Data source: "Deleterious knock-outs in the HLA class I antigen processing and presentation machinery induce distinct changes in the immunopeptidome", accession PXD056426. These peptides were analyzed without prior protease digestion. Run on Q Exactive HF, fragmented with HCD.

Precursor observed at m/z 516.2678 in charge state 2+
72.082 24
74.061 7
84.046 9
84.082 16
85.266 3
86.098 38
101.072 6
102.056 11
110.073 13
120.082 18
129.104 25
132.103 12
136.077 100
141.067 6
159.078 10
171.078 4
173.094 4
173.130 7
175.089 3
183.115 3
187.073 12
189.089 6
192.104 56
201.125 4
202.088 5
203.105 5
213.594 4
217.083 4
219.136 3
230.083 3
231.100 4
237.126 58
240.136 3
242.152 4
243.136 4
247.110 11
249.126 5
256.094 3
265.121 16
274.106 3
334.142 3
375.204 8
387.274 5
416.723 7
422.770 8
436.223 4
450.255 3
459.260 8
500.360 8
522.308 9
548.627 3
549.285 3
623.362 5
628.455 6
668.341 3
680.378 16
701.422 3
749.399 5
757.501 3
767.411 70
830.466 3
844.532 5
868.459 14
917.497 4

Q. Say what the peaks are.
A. y2+ +TV (219.136), y4+ +FR (522.308), y5+ +T (623.362), y6+ +G (680.378), y7+ +S (767.411), y8+ +T (868.459), b2+ +YT (265.121), y2-H2O+ (201.125), y7-H2O+ (749.399), y7-H2O++ (375.204), b2-H2O+ (247.110), b3-H2O+ (334.142), a2+ (237.126), internal-GT-H2O (141.067), internal-GT (159.078), internal-TS-H2O (171.078), internal-TS (189.089), internal-TF (249.126), V immonium (72.082), T immonium (74.061), F immonium (120.082), Y immonium (136.077)

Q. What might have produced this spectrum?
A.
- YTSGTFRTV, 0.99
Apparently also in the isolation window: GESEKLVRL (2+), giving y1+ (132.103), b2+ (187.073), b3+ (274.106), y3+ (387.274), y4+ (500.360), y5+ (628.455), y6+ (757.501), y7+ (844.532)